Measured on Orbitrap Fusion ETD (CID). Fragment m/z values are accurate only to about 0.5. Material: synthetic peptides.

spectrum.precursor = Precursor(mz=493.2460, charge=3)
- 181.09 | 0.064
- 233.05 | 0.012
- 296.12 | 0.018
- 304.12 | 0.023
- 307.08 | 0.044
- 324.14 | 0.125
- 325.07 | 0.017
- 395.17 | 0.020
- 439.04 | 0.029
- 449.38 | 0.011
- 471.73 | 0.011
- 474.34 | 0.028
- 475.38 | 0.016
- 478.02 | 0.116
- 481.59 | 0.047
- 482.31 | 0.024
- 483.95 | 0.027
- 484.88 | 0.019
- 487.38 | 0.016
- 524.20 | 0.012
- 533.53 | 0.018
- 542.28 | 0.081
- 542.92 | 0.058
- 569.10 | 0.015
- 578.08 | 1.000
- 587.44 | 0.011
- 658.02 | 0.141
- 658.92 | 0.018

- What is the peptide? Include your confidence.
  YC(+57.02)AEGGGPVLGRNK
Match probability: 0.99

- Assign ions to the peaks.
  324.14 b2, 395.17 b3, 439.04 y13(3+), 474.34 y4, 478.02 y10(2+), 542.28 y11(2+), 578.08 y12(2+), 658.02 y13(2+)

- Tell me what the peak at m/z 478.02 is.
  The peak at m/z 478.02 is the ion y10(2+), which here means the last 10 residues (GGGPVLGRNK), charge 2+.